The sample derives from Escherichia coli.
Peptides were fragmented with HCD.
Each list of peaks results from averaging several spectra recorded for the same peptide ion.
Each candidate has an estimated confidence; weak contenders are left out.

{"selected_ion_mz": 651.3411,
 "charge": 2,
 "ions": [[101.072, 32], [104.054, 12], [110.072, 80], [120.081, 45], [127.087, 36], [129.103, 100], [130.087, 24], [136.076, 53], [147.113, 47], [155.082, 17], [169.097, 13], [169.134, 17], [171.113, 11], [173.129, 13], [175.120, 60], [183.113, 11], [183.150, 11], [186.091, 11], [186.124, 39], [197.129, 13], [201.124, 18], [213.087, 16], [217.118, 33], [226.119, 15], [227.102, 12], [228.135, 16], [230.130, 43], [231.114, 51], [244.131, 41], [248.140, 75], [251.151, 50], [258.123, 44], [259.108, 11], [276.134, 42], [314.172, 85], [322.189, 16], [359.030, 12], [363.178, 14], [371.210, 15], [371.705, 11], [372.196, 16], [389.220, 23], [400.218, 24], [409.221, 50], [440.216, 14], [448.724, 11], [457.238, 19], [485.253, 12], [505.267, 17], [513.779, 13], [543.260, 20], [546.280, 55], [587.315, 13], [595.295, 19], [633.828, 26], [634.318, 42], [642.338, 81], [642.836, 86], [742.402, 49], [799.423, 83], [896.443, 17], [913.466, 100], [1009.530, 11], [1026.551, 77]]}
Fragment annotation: a1 (101.072); H immonium (110.072); F immonium (120.081); internal-GP-28 (127.087); internal-GP (155.082); internal-PV-28 (169.134); y1 (175.120); internal-PV (197.129); internal-LN (228.135); a2 (248.140); b2-18 (258.123); b2-17 (259.108); b2 (276.134); y5-18^2 (314.172); y2 (322.189); b3-18 (371.210); y6^2 (371.705); b3-17 (372.196); b3 (389.220); y7^2 (400.218); y3 (409.221); y8-17^2 (448.724); y8^2 (457.238); b4-18 (485.253); y9-17^2 (505.267); y9^2 (513.779); b5-17 (543.260); y4 (546.280); y10^2 (587.315); parent-18^2 (642.338); parent-17^2 (642.836); y6 (742.402); y7 (799.423); y8-17 (896.443); y8 (913.466); y9-17 (1009.530); y9 (1026.551)
Interpretation: QFLNGPVHSFR (prob. 0.99)
Calculated mass: 1300.6677 Da; From protein: Uncharacterized protein YdiY (ydiY, P76206); Location: 141-151; Organism: Escherichia coli; Residues whose order the peaks leave open: P6-V7